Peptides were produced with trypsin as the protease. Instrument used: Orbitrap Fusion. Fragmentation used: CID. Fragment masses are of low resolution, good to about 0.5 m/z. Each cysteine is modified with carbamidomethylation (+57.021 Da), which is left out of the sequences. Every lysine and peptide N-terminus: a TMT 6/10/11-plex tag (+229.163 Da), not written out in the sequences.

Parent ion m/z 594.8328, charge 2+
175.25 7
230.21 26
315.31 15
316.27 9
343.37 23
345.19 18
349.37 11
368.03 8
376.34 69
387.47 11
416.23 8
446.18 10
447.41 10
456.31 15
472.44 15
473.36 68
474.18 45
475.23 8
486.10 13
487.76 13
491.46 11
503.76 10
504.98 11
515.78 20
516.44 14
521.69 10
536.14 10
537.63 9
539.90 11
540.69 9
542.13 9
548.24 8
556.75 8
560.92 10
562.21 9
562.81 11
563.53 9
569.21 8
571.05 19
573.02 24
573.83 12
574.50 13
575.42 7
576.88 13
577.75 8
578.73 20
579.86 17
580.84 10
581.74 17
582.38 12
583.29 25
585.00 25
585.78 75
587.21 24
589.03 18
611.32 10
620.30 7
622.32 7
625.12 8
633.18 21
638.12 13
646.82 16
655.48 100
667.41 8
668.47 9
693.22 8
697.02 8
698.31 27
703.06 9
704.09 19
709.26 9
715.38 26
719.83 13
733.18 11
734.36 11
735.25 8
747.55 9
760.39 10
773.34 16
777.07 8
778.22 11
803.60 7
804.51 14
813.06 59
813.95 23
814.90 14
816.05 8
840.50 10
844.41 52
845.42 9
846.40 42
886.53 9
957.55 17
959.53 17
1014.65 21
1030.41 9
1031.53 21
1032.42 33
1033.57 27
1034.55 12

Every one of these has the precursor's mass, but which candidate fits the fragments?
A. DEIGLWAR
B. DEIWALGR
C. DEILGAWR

The answer is B, DEIWALGR. Matched b and y ions stand at 7 for A, 10 for B and 7 for C.

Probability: 0.98
Identified fragments:
* 585.78 = p-H2O²⁺
* 844.41 = y7
* 698.31 = y6-NH3
* 715.38 = y6
* 587.21 = b3
* 345.19 = y3 or b1
* 957.55 = b6
* 773.34 = b4
* 446.18 = a2
* 845.42 = y7 iso1
* 416.23 = y4
* 569.21 = b3-H2O
* 175.25 = y1